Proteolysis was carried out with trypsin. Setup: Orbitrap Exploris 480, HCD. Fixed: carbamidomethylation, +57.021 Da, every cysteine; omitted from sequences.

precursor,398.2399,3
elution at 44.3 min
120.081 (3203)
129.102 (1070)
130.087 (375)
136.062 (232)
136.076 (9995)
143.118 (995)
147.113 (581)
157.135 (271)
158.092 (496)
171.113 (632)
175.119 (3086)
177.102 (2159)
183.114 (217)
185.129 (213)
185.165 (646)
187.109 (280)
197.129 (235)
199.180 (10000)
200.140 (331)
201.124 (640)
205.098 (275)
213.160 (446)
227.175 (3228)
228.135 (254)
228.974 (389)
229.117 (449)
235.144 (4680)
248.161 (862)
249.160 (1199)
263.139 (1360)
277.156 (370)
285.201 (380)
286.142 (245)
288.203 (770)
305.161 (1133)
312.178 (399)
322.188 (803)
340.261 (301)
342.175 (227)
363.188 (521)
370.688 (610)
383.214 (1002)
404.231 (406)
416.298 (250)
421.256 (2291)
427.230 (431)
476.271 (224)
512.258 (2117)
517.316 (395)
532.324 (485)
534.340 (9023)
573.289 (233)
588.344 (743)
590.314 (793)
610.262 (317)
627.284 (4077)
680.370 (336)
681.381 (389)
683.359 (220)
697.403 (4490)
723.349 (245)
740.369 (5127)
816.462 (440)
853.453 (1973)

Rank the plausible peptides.
LLIIIDEAHR (99%)

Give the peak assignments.
158.092 (y1-NH3) | 175.119 (y1) | 199.180 (a2) | 227.175 (b2) | 312.178 (y2) | 340.261 (b3) | 370.688 (y6(2+)) | 383.214 (y3) | 427.230 (y7(2+)) | 512.258 (y4) | 610.262 (y5-NH3) | 627.284 (y5) | 723.349 (y6-NH3) | 740.369 (y6) | 853.453 (y7)

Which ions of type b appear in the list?
b2 and b3.

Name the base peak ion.
m/z: 199.180 | Ion: a2 | Description: the first 2 residues (LL), charge 1+, minus CO